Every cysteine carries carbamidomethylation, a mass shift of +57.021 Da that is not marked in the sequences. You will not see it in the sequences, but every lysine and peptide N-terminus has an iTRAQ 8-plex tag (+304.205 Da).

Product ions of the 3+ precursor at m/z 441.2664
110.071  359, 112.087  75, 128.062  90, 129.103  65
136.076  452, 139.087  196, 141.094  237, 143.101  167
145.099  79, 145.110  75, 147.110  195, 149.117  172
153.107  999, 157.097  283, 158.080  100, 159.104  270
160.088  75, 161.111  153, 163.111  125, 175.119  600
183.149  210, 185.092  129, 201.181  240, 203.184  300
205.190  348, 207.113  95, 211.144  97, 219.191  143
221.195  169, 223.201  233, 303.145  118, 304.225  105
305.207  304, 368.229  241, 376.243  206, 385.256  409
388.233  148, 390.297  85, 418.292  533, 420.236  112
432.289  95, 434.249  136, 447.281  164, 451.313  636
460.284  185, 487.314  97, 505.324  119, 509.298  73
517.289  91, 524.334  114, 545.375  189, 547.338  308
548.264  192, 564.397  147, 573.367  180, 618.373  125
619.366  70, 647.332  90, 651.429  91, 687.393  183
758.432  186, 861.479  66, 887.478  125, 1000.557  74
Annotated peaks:
112.087 → immonium R-NH3
136.076 → immonium Y
175.119 → y1
368.229 → y3-NH3
385.256 → y3
388.233 → y6(2+)
390.297 → a1
418.292 → b1
524.334 → y4-NH3
547.338 → b2
618.373 → b3
687.393 → y5-NH3
758.432 → y6-NH3
887.478 → y7-NH3
Best hit: LEAYRPIR
Est. probability: 95%
Calculated monoisotopic mass: 1320.7821 Da
Precursor error: -3.6 ppm
Matched intensity: 28%
Cleavages seen: 5 of 7
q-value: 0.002
Neutral mass: 1320.777 Da
Termini: one end was not made by the enzyme
Residues the ladder does not order: Y4-R5, P6-I7

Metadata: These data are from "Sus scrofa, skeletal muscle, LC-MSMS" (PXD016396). The biological material was derived from Sus scrofa domesticus. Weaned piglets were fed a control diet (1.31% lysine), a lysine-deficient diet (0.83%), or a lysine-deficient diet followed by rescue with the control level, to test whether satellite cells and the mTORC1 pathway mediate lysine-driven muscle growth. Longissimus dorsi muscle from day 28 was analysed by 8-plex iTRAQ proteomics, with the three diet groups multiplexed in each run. Experimental condition: run type: fraction series; strain: Duroc x Landrace x Large White crossbred; material: longissimus dorsi skeletal muscle; multiplexed diets: control (1.31% lysine), lysine deficiency (0.83% lysine), lysine rescue, pooled reference; fraction: 8. Digestion enzyme: trypsin. Setup: Orbitrap Fusion, HCD.